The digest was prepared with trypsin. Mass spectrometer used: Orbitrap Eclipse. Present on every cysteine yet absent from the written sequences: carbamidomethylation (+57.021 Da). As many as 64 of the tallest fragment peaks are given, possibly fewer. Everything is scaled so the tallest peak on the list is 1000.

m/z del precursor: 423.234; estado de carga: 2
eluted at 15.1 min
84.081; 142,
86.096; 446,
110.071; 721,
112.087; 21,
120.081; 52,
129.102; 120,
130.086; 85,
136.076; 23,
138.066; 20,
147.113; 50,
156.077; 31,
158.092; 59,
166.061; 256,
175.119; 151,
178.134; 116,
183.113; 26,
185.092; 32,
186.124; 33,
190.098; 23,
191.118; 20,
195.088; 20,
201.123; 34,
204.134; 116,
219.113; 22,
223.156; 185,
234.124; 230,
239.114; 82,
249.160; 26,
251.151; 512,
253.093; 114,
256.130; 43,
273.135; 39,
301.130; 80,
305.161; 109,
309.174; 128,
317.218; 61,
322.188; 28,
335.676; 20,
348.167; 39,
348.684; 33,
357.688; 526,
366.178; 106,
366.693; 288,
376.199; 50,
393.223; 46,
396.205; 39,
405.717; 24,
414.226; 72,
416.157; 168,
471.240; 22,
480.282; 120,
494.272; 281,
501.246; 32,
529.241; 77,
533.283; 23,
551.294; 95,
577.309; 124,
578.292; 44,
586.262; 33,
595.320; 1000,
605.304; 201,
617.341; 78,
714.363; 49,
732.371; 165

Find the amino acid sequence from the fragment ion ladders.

At charge 2+, a precursor m/z of 423.234 gives a neutral mass of 844.453 Da.

We read the y series from the C-terminus, starting from water plus a proton (19.018):
y1 175.119: +156.101 = R
y2 322.188: +147.069 = F
y3 393.223: +71.035 = A
y4 494.272: +101.049 = T
y5 595.320: +101.048 = T
Delta mass, final y ion to intact peptide (MH+): 250.14 = possibly H + L/I (order not shown)

Partial sequence: (250.14 Da)TTAFR.

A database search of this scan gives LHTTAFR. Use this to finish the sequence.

The gap of 250.14 is LH, calculated 250.143.
Its calculated mass is 844.456 Da, and the precursor gives 844.453.

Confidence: 99%
Annotated peaks: 86.096: Imm-L/I | 110.071: Imm-H | 112.087: Imm-R-NH3 | 120.081: Imm-F | 158.092: y1-NH3 | 175.119: y1 | 191.118: AF-CO internal | 219.113: AF internal | 223.156: a2 | 239.114: HT internal | 251.151: b2 | 305.161: y2-NH3 | 322.188: y2 | 357.688: y6-H2O 2+ | 366.693: y6 2+ | 376.199: y3-NH3 | 393.223: y3 | 414.226: prec-H2O 2+ | 494.272: y4 | 577.309: y5-H2O | 578.292: y5-NH3 | 595.320: y5 | 714.363: y6-H2O
Likely interfering peptide: IDHYLGK [z=2] - 147.113: y1 | 204.134: y2 | 317.218: y3 | 366.178: b3 | 480.282: y4 | 529.241: b4 | 617.341: y5 | 732.371: y6